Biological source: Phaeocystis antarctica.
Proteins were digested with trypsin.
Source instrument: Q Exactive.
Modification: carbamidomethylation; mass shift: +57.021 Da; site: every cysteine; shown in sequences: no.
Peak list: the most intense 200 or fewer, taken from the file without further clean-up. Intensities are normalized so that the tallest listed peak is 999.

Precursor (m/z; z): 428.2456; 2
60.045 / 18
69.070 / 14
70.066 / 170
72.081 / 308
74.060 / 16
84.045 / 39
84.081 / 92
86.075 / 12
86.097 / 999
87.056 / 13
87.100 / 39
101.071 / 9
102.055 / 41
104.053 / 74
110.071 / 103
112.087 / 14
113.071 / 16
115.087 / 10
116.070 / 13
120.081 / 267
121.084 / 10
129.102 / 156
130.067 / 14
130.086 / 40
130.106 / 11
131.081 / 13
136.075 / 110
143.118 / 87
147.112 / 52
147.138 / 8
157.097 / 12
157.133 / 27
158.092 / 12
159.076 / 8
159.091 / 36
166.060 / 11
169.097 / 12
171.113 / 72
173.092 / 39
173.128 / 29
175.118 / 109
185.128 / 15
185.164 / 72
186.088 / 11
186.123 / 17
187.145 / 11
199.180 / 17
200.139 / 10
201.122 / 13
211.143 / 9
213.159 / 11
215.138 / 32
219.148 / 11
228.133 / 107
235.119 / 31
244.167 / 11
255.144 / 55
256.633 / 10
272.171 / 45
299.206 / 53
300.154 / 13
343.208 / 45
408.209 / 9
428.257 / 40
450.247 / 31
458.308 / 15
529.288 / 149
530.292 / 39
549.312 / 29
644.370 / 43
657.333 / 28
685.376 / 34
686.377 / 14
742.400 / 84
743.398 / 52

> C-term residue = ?
Arginine, written R.

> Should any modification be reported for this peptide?
No, none to report.

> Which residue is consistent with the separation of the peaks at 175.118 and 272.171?
Gap of 97.053 observed, consistent with residue mass 97.053 for proline (P).

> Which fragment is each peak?
86.10 imm(L/I), 72.08 imm(V), 70.07 imm(P), 129.10 int. GV-28, 529.29 y4, 175.12 y1, 228.13 b3, 143.12 a2, 742.40 y7, 171.11 b2, 255.14 y2-17, 743.40 y7 isotope, 343.21 y3, 272.17 y2, 530.29 y4 isotope, 87.10 imm(L/I) isotope, 159.09 imm(W), 685.38 y6, 686.38 y6 isotope, 112.09 imm(R-17), 158.09 y1-17, 169.10 int. AP, 157.10 int. GV, 130.11 int. GV-28 isotope, 256.63 y4-17^2, 200.14 a3

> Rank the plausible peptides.
LGGVWAPR 99%

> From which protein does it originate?
40S ribosomal protein S4 (PANT1444_LOCUS15742, A0A7S0F2Y9), residues 33 to 40.

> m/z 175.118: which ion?
The identity of the m/z 175.118 peak is y1: the last residue (R), charge 1+.

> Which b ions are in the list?
b2 and b3.

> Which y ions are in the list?
y1, y2, y3, y4, y6 and y7.